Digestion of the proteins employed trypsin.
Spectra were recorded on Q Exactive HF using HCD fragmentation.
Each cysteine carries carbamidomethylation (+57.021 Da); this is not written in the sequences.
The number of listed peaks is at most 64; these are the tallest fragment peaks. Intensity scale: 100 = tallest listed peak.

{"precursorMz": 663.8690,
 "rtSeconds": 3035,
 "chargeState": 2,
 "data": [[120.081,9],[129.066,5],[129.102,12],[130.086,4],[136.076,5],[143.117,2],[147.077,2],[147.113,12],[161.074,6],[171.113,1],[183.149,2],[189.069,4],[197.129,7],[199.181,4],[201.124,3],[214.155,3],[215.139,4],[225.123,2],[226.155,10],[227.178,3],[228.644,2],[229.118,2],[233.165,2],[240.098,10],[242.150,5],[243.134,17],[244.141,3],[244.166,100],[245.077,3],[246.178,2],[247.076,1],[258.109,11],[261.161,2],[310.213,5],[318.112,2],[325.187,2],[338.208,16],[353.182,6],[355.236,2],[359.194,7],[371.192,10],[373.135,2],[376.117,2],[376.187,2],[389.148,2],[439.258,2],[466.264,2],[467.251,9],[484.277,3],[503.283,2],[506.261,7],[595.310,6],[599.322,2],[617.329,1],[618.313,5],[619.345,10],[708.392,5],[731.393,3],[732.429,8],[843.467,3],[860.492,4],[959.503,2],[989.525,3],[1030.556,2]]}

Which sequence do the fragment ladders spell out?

The precursor has m/z 663.8690 and charge 2+, which gives a neutral mass of 1325.723 Da.

y ladder from the C-terminus, baseline water + proton = 19.018:
y1 147.113: +128.095 = K
y2 244.166: +97.053 = P
y3 359.194: +115.028 = D
y4 506.261: +147.067 = F
y5 619.345: +113.084 = L/I
y6 732.429: +113.084 = L/I
y7 860.492: +128.063 = Q
y8 989.525: +129.033 = E
From the final y ion to the full peptide (MH+): 337.21 = a gap, left open

Here is the b series, read from the N-terminus and starting from a proton (1.007):
b? 225.123: +224.116 = a gap, left open
b? 338.208: +113.085 = L/I
b? 467.251: +129.043 = E
b? 595.310: +128.059 = Q
b? 708.392: +113.082 = L/I

Sequence with mass gaps: <gap 224.116>LEQLLFDPK. L stands for leucine or isoleucine, which have the same mass.

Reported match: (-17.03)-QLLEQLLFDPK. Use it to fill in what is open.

- (-17.03)-QL: calculated 224.116, observed 224.116
Calculated mass 1325.723 Da; observed 1325.723 Da.

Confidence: confident, 99%
Identified fragments: {"Imm-F": 120.081, "y(1)-H2O": 129.102, "y(1)-NH3": 130.086, "y(1)": 147.113, "a(2)": 197.129, "internal QL-CO": 214.155, "internal LE-CO": 215.139, "b(2)": 225.123, "y(2)-H2O": 226.155, "internal LF-CO": 233.165, "internal EQ-H2O": 240.098, "internal QL": 242.150, "internal LE": 243.134, "y(2)": 244.166, "internal EQ": 258.109, "internal LF": 261.161, "a(3)": 310.213, "b(3)": 338.208, "internal LEQ-H2O": 353.182, "internal QLL": 355.236, "y(3)": 359.194, "internal LEQ": 371.192, "internal LFD": 376.187, "a(4)": 439.258, "b(4)": 467.251, "internal LLEQ": 484.277, "y(4)": 506.261, "b(5)": 595.310, "y(5)": 619.345, "b(6)": 708.392, "y(6)": 732.429, "y(7)-NH3": 843.467, "y(7)": 860.492, "y(8)": 989.525}